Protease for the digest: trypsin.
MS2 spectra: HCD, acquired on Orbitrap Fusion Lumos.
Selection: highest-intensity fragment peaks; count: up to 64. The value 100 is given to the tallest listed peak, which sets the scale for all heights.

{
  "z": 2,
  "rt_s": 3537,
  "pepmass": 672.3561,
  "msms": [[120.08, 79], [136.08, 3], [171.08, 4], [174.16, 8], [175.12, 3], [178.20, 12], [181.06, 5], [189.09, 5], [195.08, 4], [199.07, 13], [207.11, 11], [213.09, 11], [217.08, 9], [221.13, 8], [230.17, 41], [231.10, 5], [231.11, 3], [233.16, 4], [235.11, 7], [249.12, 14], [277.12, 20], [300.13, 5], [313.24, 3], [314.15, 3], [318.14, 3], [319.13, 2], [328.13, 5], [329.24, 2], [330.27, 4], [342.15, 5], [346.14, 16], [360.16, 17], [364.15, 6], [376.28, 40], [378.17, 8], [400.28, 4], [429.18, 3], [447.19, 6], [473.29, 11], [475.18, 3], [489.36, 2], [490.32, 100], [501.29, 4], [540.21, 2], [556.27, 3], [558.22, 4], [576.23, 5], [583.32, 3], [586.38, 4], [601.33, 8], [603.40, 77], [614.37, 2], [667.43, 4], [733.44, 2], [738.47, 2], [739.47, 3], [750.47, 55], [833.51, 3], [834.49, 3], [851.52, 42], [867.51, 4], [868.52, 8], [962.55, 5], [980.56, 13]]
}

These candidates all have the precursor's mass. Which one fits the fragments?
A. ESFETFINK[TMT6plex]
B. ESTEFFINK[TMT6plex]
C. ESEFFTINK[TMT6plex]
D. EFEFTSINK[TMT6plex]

A fits best.

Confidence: 0.99
Explained peaks: 120.08 -> immonium F; 189.09 -> a2; 199.07 -> b2-H2O; 207.11 -> SF-CO internal; 213.09 -> ET-H2O internal; 217.08 -> b2; 221.13 -> TF-CO internal; 230.17 -> tag ion; 231.10 -> ET internal; 231.11 -> TF-H2O internal; 235.11 -> SF internal; 249.12 -> TF internal; 277.12 -> FE internal; 346.14 -> b3-H2O; 360.16 -> FET-H2O internal; 364.15 -> b3; 376.28 -> y1; 378.17 -> FET internal; 473.29 -> y2-NH3; 475.18 -> b4-H2O; 490.32 -> y2; 576.23 -> b5-H2O; 586.38 -> y3-NH3; 603.40 -> y3; 733.44 -> y4-NH3; 750.47 -> y4; 833.51 -> y5-H2O; 834.49 -> y5-NH3; 851.52 -> y5; 962.55 -> y6-H2O; 980.56 -> y6